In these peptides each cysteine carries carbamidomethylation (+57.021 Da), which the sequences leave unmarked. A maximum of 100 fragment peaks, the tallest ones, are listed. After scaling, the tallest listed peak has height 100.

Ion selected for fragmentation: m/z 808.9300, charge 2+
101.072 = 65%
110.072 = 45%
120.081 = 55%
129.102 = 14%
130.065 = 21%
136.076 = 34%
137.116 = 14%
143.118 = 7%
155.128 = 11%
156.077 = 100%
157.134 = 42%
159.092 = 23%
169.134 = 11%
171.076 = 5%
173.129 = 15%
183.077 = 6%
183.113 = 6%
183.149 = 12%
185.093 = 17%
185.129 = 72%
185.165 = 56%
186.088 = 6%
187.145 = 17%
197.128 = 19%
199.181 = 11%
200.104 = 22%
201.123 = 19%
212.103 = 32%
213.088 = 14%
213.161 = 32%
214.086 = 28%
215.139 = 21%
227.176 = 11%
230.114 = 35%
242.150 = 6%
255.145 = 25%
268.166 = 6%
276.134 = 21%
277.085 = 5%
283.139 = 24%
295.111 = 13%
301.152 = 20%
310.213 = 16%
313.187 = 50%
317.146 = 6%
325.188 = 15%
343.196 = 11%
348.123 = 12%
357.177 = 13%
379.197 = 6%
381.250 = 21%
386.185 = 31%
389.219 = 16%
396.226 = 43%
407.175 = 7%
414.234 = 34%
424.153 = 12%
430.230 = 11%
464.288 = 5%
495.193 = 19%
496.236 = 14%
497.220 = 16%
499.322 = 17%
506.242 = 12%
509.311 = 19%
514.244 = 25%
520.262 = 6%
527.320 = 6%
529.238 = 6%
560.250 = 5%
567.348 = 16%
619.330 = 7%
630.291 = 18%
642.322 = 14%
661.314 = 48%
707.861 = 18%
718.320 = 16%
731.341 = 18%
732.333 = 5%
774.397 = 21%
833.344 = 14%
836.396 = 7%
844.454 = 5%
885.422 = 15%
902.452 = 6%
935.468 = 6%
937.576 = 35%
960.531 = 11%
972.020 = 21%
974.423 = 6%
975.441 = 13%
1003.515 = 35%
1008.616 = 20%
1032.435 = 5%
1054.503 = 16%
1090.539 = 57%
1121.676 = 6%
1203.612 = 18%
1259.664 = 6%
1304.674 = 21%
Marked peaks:
156.08 → y1 +H
255.15 → y2 +V
386.19 → y3 +M
514.24 → y4 +Q
661.31 → y5 +F
774.40 → y6 +L
902.45 → y7 +Q
1090.54 → y9 +ST
1203.61 → y10 +L
1304.67 → y11 +T
185.13 → b2 +LA
313.19 → b3 +Q
414.23 → b4 +T
527.32 → b5 +L
496.24 → y4-18
497.22 → y4-17
885.42 → y7-17
707.86 → y12-18^2+
396.23 → b4-18
509.31 → b5-18
157.13 → a2
499.32 → a5
173.13 → LS-28 internal
183.11 → LS-18 internal
187.15 → TL-28 internal
197.13 → TL-18 internal
200.10 → AQ internal
201.12 → LS internal
212.10 → QT-18 internal
215.14 → TL internal
230.11 → QT internal
242.15 → QL internal
276.13 → FQ internal
283.14 → AQT-18 internal
301.15 → AQT internal
317.15 → STQ internal
325.19 → QTL-18 internal
343.20 → QTL internal
389.22 → QLF internal
407.18 → FQM internal
430.23 → QTLS internal
506.24 → FQMV internal
520.26 → LFQM internal
101.07 → Imm-Q
110.07 → Imm-H
120.08 → Imm-F
Putative peptide: LAQTLSTQLFQMVH
Est. probability: 99%
Not ruled out: nothing close
Mods: none
Calculated mass: 1615.8392 Da
Mass error: +3.9 ppm
Bond coverage: 11 of 13
Residues whose order the peaks leave open: L1-A2, S6-T7

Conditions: The sample was obtained from Homo sapiens. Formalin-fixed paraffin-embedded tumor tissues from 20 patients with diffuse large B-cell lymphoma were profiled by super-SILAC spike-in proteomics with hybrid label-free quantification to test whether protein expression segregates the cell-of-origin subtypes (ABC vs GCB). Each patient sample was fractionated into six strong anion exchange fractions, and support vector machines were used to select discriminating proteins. The sample: material: formalin-fixed paraffin-embedded tumor tissue; clinical group: diffuse large B-cell lymphoma; mixed: patient tumor and super-SILAC cell line standard; extract: tryptic peptides, strong anion exchange fractionation. Precursors were fragmented using HCD.